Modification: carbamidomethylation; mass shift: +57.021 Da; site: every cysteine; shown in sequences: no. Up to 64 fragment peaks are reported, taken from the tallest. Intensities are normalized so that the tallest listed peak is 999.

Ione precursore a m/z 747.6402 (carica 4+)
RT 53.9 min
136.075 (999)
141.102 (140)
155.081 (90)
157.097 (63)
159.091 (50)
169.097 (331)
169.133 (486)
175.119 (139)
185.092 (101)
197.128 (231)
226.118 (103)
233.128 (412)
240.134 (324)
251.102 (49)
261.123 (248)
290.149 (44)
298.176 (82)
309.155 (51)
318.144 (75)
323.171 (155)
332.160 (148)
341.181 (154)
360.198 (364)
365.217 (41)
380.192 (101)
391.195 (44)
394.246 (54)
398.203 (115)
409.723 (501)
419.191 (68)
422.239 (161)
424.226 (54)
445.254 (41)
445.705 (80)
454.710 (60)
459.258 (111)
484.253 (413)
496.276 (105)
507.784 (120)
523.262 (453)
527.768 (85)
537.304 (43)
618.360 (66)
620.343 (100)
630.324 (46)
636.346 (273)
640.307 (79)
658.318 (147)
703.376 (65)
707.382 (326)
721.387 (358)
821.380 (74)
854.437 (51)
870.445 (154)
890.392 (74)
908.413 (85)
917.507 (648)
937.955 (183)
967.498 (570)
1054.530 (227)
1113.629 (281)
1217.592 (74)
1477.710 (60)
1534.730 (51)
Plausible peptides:
  SPLPTPGAPVPVPAATGPYYSPYALYGQR [very high]
PTMs: none
Molecular formula: C141H207N33O39
Mass error: +2.9 ppm
Backbone bonds with an ion: 17 of 28
From protein: Zinc finger protein 503 (ZNF503, Q96F45)
Order not fixed by the main ion series: S1-P2, P4-T5, P6-A8, P9-V10, P11-V12, P13-T16, P18-Y19, G27-Q28
Peak annotations:
- immonium Y, 136.075
- internal AP-CO, 141.102
- internal PG, 155.081
- a_2+, 157.097
- internal AP, 169.097
- internal PV-CO, 169.133
- y_1+, 175.119
- b_2+, 185.092
- internal PV, 197.128
- internal PGA, 226.118
- internal PY-CO, 233.128
- internal PAA, 240.134
- internal YS, 251.102
- internal PY, 261.123
- b_3+, 298.176
- internal GPY, 318.144
- internal PGAP, 323.171
- internal PYA, 332.160
- internal PAAT, 341.181
- y_3+, 360.198
- internal APVP, 365.217
- internal PAATG, 398.203
- internal TGPY, 419.191
- internal PGAPV, 422.239
- y_8++, 484.253
- b_5+, 496.276
- y_4+, 523.262
- y_9++, 527.768
- internal PVPAAT, 537.304
- y_5+, 636.346
- b_8-H2O+, 703.376
- y_6+, 707.382
- b_8+, 721.387
- y_7+, 870.445
- b_10+, 917.507
- y_17++, 937.955
- y_8+, 967.498
- y_9+, 1054.530
- b_12+, 1113.629
- y_10+, 1217.592
- y_12+, 1477.710
- y_13+, 1534.730

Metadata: Sample source (organism): Homo sapiens. The digesting enzyme was trypsin. Dissociation method: HCD.